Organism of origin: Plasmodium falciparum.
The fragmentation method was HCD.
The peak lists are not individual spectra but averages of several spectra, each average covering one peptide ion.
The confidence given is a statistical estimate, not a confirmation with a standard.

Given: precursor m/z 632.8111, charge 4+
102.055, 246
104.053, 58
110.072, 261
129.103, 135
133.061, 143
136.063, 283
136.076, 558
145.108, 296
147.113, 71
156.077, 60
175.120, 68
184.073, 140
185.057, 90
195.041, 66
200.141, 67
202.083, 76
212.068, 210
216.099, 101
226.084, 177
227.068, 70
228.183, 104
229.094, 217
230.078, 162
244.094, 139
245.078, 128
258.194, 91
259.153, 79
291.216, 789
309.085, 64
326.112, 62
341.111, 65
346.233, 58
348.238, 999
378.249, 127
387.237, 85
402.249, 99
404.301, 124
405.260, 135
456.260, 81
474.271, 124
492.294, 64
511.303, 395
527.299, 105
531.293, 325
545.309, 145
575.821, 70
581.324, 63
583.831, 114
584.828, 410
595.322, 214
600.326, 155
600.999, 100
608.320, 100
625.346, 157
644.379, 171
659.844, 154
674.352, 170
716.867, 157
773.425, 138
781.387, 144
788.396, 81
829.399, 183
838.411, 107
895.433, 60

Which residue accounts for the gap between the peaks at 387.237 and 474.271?
Gap: 87.034 | Match: serine (S) | Residue mass: 87.032

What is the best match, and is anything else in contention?
[+144.1021]-LESAENEK[+144.1021]ENENNNNYGK[+144.1021]
How sure: 99%

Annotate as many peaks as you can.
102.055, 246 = imm E
104.053, 58 = ?
110.072, 261 = ?
129.103, 135 = ?
133.061, 143 = ?
136.063, 283 = ?
136.076, 558 = imm Y
145.108, 296 = tag ion
147.113, 71 = ?
156.077, 60 = ?
175.120, 68 = ?
184.073, 140 = ?
185.057, 90 = ?
195.041, 66 = ?
200.141, 67 = ?
202.083, 76 = ?
212.068, 210 = ?
216.099, 101 = internal EN-28
226.084, 177 = internal EN-18
227.068, 70 = ?
228.183, 104 = ?
229.094, 217 = internal NN
230.078, 162 = ?
244.094, 139 = internal EN
245.078, 128 = ?
258.194, 91 = b1
259.153, 79 = ?
291.216, 789 = y1
309.085, 64 = ?
326.112, 62 = ?
341.111, 65 = ?
346.233, 58 = ?
348.238, 999 = y2
378.249, 127 = ?
387.237, 85 = b2
402.249, 99 = internal EK[+144.1021]
404.301, 124 = ?
405.260, 135 = ?
456.260, 81 = b3-18
474.271, 124 = b3
492.294, 64 = ?
511.303, 395 = y3
527.299, 105 = b4-18
531.293, 325 = internal EK[+144.1021]E
545.309, 145 = b4
575.821, 70 = ?
581.324, 63 = ?
583.831, 114 = ?
584.828, 410 = ?
595.322, 214 = b8^2+
600.326, 155 = ?
600.999, 100 = ?
608.320, 100 = y4-17
625.346, 157 = y4
644.379, 171 = ?
659.844, 154 = b9^2+
674.352, 170 = b5
716.867, 157 = b10^2+
773.425, 138 = ?
781.387, 144 = b11^2+
788.396, 81 = b6
829.399, 183 = b12-18^2+
838.411, 107 = b12^2+
895.433, 60 = b13^2+

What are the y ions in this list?
y1, y2, y3 and y4.